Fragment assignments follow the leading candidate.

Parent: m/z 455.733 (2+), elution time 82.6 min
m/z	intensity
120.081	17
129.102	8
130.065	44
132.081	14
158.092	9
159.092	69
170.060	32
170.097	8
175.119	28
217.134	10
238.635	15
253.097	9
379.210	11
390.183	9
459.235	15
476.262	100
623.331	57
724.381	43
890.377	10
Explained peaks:
| m/z | ion |
|---|---|
| 120.081 | F immonium |
| 158.092 | y1-NH3 |
| 159.092 | W immonium |
| 175.119 | y1 |
| 238.635 | y4++ |
| 379.210 | y3 |
| 459.235 | y4-NH3 |
| 476.262 | y4 |
| 623.331 | y5 |
| 724.381 | y6 |
Proposed peptide: WTFPFGR - almost certain, 99%
Modified residues: none
Monoisotopic mass: 909.4497 Da
Matched intensity: 72%
Cleavages seen: 5 of 6
Organism: Solanum lycopersicum
Order not shown by the fragments: F5-G6

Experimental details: Sample from Solanum lycopersicum. Conditions of this sample: strain: Micro-Tom; material: stamens from 10 mm floral buds. Protein cleavage by trypsin. Instrument: Q Exactive.